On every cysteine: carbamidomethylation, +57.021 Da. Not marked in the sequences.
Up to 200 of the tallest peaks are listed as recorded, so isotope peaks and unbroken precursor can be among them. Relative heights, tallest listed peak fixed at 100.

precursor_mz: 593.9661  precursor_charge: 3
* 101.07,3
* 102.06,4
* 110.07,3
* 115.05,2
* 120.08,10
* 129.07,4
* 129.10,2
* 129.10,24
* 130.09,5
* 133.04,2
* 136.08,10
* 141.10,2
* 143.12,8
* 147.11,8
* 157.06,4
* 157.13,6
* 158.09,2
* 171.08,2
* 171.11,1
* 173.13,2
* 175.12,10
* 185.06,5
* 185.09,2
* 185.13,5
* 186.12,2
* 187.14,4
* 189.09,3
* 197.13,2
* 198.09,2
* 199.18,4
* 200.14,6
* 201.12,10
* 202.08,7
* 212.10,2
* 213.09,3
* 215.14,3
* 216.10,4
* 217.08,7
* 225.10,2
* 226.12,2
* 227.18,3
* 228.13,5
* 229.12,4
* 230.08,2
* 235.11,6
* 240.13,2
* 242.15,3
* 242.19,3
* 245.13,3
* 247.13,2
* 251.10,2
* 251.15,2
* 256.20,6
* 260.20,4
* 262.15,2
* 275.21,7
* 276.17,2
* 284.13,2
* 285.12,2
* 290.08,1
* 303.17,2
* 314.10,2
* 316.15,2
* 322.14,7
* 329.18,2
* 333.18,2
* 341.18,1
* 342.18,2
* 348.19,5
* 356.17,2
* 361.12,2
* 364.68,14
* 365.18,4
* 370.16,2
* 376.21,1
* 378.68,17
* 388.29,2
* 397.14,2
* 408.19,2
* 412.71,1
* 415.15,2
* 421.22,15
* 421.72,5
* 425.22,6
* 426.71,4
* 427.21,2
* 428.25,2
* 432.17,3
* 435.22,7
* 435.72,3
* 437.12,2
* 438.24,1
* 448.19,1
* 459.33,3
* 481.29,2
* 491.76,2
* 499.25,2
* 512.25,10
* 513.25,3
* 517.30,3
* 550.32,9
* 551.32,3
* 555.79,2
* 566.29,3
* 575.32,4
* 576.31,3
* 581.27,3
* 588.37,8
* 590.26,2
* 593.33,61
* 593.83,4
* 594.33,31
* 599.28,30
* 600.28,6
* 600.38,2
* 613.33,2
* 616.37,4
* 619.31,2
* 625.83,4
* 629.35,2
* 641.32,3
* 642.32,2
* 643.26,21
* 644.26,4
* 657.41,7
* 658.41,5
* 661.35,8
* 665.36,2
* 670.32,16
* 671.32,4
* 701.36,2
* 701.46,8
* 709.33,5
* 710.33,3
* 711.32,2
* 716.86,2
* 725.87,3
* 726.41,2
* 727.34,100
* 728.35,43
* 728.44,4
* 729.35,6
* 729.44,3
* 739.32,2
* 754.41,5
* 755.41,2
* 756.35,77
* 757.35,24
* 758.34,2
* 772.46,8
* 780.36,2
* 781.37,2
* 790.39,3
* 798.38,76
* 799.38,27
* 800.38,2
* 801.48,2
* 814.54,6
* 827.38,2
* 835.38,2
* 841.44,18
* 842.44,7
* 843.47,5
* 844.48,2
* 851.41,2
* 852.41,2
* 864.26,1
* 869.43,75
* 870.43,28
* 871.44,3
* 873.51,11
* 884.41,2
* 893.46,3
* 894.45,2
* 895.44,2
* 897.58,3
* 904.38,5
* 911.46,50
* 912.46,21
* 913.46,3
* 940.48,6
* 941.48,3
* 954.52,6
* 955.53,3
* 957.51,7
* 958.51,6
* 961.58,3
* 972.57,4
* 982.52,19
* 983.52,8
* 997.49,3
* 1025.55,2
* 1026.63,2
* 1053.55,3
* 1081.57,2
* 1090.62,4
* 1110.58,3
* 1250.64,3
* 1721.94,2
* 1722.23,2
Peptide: DCRPNLIIAGASSYSR
Match probability: 99%
PTMs: only the fixed ones | Theoretical neutral mass: 1778.8734 Da | Precursor mass error: +1.7 ppm | Precursor neutral mass: 1778.876 Da | Order not shown by the fragments: D1-R3, P4-N5
Annotation:
175.12 y1
262.15 y2
425.22 y3
512.25 y4
599.28 y5
670.32 y6
727.34 y7
798.38 y8
911.46 y9
432.17 b3
643.26 b5
322.14 b5²⁺
756.35 b6
378.68 b6²⁺
869.43 b7
435.22 b7²⁺
982.52 b8
491.76 b8²⁺
1053.55 b9
1110.58 b10
555.79 b10²⁺
158.09 y1-NH3
245.13 y2-NH3
408.19 y3-NH3
581.27 y5-H2O
709.33 y7-H2O
780.36 y8-H2O
893.46 y9-H2O
739.32 b6-NH3
370.16 b6-NH3²⁺
852.41 b7-NH3
426.71 b7-NH3²⁺
1250.64 b12-H2O
728.35 a6
841.44 a7
954.52 a8
1025.55 a9
101.07 internal AG-CO
129.07 internal AG
157.13 internal IA-CO
185.13 internal IA
198.09 internal GAS-H2O
199.18 internal LI-CO
200.14 internal NL-CO
212.10 internal PN
216.10 internal GAS
227.18 internal LI
228.13 internal NL
242.15 internal IAG
251.10 internal SY
481.29 internal RPNL
133.04 C(cam) immonium
136.08 Y immonium
427.21 b7-NH3²⁺ 13C
435.72 b7²⁺ 13C
513.25 y4 13C
600.28 y5 13C
644.26 b5 13C
671.32 y6 13C
710.33 y7-H2O 13C
711.32 y7-H2O 13C2
729.35 a6 13C
757.35 b6 13C
758.34 b6 13C2
781.37 y8-H2O 13C
799.38 y8 13C
800.38 y8 13C2
842.44 a7 13C
870.43 b7 13C
871.44 b7 13C2
894.45 y9-H2O 13C
895.44 y9-H2O 13C2
912.46 y9 13C
913.46 y9 13C2
955.53 a8 13C
983.52 b8 13C

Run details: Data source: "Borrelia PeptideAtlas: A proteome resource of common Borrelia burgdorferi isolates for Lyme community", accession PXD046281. Source species: Borreliella burgdorferi. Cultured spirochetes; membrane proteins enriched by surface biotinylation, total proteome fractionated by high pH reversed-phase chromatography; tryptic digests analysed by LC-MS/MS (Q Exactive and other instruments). The sample: run type: fraction series; strain: B31-5A4; extract: total proteome, high pH reversed-phase fractionation; fraction: fraction 13.